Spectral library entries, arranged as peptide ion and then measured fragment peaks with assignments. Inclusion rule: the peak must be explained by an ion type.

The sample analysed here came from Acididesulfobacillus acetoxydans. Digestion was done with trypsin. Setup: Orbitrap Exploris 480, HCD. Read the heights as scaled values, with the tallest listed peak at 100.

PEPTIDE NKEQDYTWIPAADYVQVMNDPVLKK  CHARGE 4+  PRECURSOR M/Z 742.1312
104.054 7 imm(M)
129.103 17 y1-H2O
136.077 16 imm(Y)
159.093 53 imm(W)
169.098 9 internal-PA
275.209 8 y2
355.164 16 b3-NH3
518.224 18 internal-PAADY
524.232 10 b8-H2O(2+)
584.417 32 y5
596.653 18 y16(3+)
596.987 22 y16(3+) 13C
617.296 16 internal-PAADYV
778.347 7 b6
810.433 7 y14(2+)
861.379 12 b7-H2O
879.390 24 b7
894.479 100 y16(2+)
944.532 20 y8
1043.604 16 y9
1065.474 30 b8
1154.632 7 y10-NH3
1171.658 19 y10
1178.554 8 b9
1270.726 10 y11
Chance of being right: 0.99

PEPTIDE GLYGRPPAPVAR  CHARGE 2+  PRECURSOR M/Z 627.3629
112.087 3 imm(R-NH3)
136.077 23 imm(Y)
143.118 11 a2
158.093 5 y1-NH3
171.114 5 b2
175.120 32 y1
229.131 6 y2-NH3
334.178 4 b3
354.216 14 y7(2+)
425.255 4 y4-NH3
442.281 5 y4
455.253 5 b9(2+)
519.308 6 a5
530.277 4 b5-NH3
533.795 4 y10-NH3(2+)
542.312 4 y10(2+)
547.301 44 b5
618.354 6 precursor-H2O(2+)
618.851 13 precursor-NH3(2+)
690.402 5 y7-NH3
707.424 100 y7
784.456 4 a8
812.444 11 b8
903.521 16 y9-NH3
980.576 3 a10
1008.568 7 b10
1066.593 9 y10-NH3
1079.608 22 b11
Chance of being right: 0.99